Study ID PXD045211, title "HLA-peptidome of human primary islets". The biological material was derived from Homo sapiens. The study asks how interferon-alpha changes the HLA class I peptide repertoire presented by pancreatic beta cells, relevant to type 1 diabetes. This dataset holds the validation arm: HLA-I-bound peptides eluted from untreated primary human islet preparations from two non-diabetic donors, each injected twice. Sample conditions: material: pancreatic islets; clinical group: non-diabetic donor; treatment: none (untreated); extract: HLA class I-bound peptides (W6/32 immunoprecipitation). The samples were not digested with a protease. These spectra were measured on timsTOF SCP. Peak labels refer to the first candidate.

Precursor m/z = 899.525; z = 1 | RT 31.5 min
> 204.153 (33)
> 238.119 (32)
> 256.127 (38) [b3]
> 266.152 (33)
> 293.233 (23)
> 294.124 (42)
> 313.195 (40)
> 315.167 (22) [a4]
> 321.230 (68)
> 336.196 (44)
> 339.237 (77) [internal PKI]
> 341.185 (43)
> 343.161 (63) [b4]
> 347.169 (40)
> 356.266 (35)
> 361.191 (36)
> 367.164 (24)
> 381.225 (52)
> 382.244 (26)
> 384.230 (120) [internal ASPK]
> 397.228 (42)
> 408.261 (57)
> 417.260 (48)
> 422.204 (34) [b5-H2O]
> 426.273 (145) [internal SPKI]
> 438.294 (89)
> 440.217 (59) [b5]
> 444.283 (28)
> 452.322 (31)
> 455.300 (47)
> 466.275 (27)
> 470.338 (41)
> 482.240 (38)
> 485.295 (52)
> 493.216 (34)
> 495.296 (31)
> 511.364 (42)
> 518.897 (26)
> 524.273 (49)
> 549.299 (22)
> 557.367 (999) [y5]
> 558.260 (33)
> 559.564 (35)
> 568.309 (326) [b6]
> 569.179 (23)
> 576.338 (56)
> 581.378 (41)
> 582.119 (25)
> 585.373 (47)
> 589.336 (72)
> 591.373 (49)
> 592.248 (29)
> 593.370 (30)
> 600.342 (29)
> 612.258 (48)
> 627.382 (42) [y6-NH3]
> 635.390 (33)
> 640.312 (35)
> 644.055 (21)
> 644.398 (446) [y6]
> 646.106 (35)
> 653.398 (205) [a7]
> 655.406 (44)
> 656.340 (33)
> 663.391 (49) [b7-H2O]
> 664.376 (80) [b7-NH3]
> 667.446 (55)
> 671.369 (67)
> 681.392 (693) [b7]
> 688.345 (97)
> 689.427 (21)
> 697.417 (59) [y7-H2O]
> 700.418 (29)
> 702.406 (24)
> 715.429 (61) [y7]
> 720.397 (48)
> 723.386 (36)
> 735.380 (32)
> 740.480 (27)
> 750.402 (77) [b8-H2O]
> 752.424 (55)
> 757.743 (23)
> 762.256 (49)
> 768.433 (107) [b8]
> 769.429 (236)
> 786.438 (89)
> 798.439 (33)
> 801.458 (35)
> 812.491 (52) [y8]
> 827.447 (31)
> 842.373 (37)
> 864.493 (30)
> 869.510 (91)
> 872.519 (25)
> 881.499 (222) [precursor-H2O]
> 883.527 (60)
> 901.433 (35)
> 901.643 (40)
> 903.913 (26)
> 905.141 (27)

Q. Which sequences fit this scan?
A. SPASPKISL (almost certain, 99%)

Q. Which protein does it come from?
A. Ataxin-2-like protein (ATXN2L, Q8WWM7), residues 493 to 501.

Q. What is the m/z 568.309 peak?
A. m/z 568.309 is identified as b6, representing the first 6 residues (SPASPK), charge 1+.

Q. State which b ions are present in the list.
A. b3, b4, b5, b6, b7 and b8.